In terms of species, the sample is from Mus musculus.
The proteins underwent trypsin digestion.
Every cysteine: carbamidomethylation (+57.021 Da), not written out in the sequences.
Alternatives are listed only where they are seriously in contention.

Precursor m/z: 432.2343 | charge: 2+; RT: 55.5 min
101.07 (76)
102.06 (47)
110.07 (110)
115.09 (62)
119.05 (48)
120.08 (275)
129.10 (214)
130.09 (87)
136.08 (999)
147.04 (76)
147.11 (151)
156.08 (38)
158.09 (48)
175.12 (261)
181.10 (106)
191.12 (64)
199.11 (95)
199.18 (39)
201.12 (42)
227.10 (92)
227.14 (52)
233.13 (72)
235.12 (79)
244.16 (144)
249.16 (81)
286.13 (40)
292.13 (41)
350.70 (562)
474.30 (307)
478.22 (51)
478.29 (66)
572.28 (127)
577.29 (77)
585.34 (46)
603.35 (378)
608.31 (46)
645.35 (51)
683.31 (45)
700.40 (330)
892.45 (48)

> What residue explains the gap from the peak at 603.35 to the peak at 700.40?
The residue matching the gap of 97.05 is proline (P), residue mass 97.05.

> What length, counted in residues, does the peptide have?
Residue count: 7.

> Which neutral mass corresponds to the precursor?
Neutral mass: 862.454 Da; formula: (m/z − 1.00728) × 2.

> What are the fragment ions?
- y1 +R, 175.12
- y4 +SLV, 474.30
- y5 +E, 603.35
- y6 +P, 700.40
- y6^2+, 350.70
- y1-NH3, 158.09
- y5-H2O, 585.34
- a2, 233.13
- PE-CO internal, 199.11
- SL internal, 201.12
- PE internal, 227.10
- Imm-E, 102.06
- Imm-Y, 136.08

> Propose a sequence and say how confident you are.
YPESLVR
Certainty: confident, 99%
Other possibilities: none close

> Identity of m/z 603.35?
m/z 603.35 is assigned as y5, that is, the last 5 residues (ESLVR), charge 1+.